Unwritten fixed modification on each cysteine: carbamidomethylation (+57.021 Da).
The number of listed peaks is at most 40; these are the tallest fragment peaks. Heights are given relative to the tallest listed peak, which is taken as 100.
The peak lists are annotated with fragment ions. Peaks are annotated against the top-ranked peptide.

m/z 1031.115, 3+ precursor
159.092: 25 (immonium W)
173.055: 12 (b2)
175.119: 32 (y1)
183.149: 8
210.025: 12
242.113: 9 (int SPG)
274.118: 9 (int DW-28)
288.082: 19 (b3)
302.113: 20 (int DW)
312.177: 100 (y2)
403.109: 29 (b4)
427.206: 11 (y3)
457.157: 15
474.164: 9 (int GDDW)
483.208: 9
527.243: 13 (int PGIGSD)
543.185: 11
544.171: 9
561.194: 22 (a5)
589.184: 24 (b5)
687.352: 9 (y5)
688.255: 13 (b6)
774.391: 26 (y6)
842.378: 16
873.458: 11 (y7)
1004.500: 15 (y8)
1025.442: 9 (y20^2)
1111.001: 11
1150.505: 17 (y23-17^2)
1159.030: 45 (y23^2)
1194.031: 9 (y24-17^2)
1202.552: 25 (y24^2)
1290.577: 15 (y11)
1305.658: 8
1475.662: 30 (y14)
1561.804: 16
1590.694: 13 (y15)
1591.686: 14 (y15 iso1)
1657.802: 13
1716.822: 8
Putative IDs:
1) DGDDWVSPGIGSDTVDGGAGNDMVSFIDHR, probability 99%
Chemical formula: C129H191N37O50S | Calculated monoisotopic mass: 3090.3261 Da | Bond coverage: 17 of 29 | From protein: Type I secretion target repeat protein (SPO0362, Q5LXE6) | Position in protein: 403-432 | Observed mass: 3090.323 Da

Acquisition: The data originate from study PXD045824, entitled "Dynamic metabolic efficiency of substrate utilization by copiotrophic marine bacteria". Species in the dataset: Alteromonas macleodii and Ruegeria pomeroyi DSS-3. Sample conditions: strain: DSS-3; material: cells; medium: acetate. Protease: trypsin. What were the spectra measured on? Orbitrap Fusion.